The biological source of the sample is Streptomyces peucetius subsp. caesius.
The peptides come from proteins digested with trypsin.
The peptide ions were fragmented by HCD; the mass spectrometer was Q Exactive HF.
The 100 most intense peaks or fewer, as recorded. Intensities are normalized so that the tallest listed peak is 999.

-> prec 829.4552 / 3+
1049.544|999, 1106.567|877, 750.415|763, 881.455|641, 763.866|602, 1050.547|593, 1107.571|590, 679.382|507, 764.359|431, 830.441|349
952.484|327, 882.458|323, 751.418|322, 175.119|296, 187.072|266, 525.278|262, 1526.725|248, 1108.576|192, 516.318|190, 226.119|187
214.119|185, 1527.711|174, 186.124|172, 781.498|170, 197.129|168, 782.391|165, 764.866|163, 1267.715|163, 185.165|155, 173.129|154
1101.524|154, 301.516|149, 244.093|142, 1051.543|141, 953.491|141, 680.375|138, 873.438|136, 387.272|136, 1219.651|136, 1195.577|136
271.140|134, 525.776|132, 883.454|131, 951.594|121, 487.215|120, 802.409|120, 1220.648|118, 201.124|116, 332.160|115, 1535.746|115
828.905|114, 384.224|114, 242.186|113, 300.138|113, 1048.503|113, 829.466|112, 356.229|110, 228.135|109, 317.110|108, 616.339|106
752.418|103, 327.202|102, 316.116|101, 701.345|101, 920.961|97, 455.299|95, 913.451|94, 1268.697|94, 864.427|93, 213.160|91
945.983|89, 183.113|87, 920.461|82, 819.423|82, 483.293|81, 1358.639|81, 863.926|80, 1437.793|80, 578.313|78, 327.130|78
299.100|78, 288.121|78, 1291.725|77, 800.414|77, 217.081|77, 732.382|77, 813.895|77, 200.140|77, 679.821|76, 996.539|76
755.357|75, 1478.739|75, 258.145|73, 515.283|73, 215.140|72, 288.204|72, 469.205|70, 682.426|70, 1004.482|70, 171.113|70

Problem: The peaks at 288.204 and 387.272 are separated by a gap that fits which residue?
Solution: With a residue mass of 99.068, valine (V) matches the gap of 99.068.

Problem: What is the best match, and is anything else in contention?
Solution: IKNIVNVGIGGSDLGPAMAYEVLR
Confidence: 0.99

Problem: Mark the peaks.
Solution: 171.113 -> internal GI, 175.119 -> y1, 185.165 -> internal IV-CO, 186.124 -> internal VN-CO, 200.140 -> internal NI-CO, 213.160 -> internal IV, 214.119 -> internal VN, 226.119 -> internal GPA, 228.135 -> internal NI, 242.186 -> b2, 271.140 -> internal NVG, 288.204 -> y2, 300.138 -> internal PAM, 317.110 -> internal GGSD, 327.202 -> internal NIV, 356.229 -> b3, 384.224 -> internal NVGI, 387.272 -> y3, 455.299 -> internal KNIV, 516.318 -> y4, 525.278 -> y9^2, 525.776 -> y9^2 M+1, 679.382 -> y5, 682.426 -> b6, 750.415 -> y6, 751.418 -> y6 M+1, 752.418 -> y6 M+2, 781.498 -> b7, 864.427 -> y7-NH3, 881.455 -> y7, 882.458 -> y7 M+1, 951.594 -> b9, 952.484 -> y8, 953.491 -> y8 M+1, 1049.544 -> y9, 1050.547 -> y9 M+1, 1051.543 -> y9 M+2, 1106.567 -> y10, 1107.571 -> y10 M+1, 1108.576 -> y10 M+2, 1219.651 -> y11, 1220.648 -> y11 M+1, 1267.715 -> b13, 1437.793 -> b15, 1478.739 -> y14, 1535.746 -> y15